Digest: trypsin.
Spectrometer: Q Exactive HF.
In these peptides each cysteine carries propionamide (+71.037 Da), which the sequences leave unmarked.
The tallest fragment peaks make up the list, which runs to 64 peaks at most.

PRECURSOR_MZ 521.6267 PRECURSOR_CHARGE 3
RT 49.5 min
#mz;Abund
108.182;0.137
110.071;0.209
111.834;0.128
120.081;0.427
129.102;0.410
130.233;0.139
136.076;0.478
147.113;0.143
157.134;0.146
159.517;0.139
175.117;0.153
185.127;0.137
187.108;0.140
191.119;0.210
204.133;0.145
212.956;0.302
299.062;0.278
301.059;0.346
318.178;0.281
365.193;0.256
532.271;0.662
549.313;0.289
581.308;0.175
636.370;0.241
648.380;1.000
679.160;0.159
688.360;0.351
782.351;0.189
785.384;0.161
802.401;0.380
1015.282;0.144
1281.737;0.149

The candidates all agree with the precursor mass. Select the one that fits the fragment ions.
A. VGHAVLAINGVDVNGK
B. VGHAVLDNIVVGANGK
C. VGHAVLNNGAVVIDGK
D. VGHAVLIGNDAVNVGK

The answer is VGHAVLAINGVDVNGK, option A.

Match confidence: 0.99
Matched peaks:
* 110.071 = imm(H)
* 129.102 = a(2)
* 147.113 = y(1)
* 157.134 = internal-LA-CO
* 185.127 = internal-LA
* 187.108 = y(2)-NH3
* 204.133 = y(2)
* 318.178 = y(3)
* 365.193 = b(4)
* 532.271 = y(5)
* 648.380 = b(7)
* 688.360 = y(7)
* 785.384 = y(8)-NH3
* 802.401 = y(8)